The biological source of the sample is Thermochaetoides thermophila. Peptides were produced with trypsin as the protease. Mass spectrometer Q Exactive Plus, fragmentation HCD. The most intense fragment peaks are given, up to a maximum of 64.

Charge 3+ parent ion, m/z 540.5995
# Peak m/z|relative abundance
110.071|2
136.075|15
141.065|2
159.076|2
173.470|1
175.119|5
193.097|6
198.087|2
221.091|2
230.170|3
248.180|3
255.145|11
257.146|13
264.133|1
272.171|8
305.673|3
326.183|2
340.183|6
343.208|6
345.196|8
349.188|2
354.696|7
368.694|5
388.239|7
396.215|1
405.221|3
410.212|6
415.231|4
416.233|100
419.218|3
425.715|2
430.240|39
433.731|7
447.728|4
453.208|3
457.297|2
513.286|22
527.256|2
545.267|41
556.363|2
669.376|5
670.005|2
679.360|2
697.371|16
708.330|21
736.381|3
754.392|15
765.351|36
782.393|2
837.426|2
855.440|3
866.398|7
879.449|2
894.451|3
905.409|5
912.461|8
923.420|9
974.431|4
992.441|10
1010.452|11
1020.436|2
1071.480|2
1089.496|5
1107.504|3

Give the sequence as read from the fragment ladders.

The precursor sits at m/z 540.5995 with charge 3+, so the neutral mass is 1618.777 Da.

Beginning at water plus a proton (19.018), read the y ions from the C-terminus:
y1 175.119: +156.101 = R
y2 272.171: +97.052 = P
y3 343.208: +71.037 = A
y4 430.240: +87.032 = S
y5 545.267: +115.027 = D
y6 708.330: +163.063 = Y
y7 765.351: +57.021 = G
y8 866.398: +101.047 = T
y9 923.420: +57.022 = G
y10 1010.452: +87.032 = S
y11 1107.504: +97.052 = P
MH+ - last y ion: 512.28 = perhaps P + W, after taking off the terminal +229.16 (order unknown)

Series: b; read from: N-terminus; start: a proton (1.007):
b1 345.196: +344.189 = D with the terminal +229.16
b2 416.233: +71.037 = A
b3 513.286: +97.053 = P
b5 697.371: +184.085 = perhaps P + S (order unknown)
b6 754.392: +57.021 = G
b7 855.440: +101.048 = T
b8 912.461: +57.021 = G

The peptide comes out as (+229.16)-DAPPSGTGYDSAPR, calculated mass 1618.779 Da.

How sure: 99%
Fragment ions: 175.119 = y1+ | 272.171 = y2+ | 343.208 = y3+ | 430.240 = y4+ | 545.267 = y5+ | 708.330 = y6+ | 765.351 = y7+ | 866.398 = y8+ | 923.420 = y9+ | 1010.452 = y10+ | 1107.504 = y11+ | 345.196 = b1+ | 416.233 = b2+ | 513.286 = b3+ | 697.371 = b5+ | 754.392 = b6+ | 855.440 = b7+ | 912.461 = b8+ | 255.145 = y2-NH3+ | 326.183 = y3-NH3+ | 527.256 = y5-H2O+ | 264.133 = y5-H2O++ | 905.409 = y9-H2O+ | 453.208 = y9-H2O++ | 992.441 = y10-H2O+ | 1089.496 = y11-H2O+ | 679.360 = b5-H2O+ | 736.381 = b6-H2O+ | 837.426 = b7-H2O+ | 894.451 = b8-H2O+ | 388.239 = a2+ | 669.376 = a5+ | 141.065 = int. GT-H2O | 159.076 = int. GT | 193.097 = int. GY-CO | 221.091 = int. GY | 136.075 = Y immonium | 230.170 = whole tag